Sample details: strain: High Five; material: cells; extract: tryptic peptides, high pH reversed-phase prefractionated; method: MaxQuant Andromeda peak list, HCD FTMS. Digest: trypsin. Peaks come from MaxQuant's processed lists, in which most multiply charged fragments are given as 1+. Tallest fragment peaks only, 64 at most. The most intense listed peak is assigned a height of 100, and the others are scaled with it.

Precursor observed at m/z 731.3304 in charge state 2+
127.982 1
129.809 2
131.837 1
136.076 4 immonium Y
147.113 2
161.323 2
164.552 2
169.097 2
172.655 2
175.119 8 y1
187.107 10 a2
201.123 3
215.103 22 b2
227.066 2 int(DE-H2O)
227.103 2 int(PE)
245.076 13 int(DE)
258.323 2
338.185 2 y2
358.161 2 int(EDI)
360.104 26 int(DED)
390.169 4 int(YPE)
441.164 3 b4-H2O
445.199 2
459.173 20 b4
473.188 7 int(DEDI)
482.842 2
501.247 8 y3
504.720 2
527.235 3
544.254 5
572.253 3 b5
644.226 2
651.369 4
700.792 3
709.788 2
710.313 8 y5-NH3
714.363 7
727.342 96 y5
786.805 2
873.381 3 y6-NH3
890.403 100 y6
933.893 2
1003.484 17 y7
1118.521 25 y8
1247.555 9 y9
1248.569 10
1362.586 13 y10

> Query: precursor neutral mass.
The calculation (m/z − 1.00728) × 2 returns 1460.646 Da.

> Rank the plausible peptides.
VDEDIYPEYYR [firm]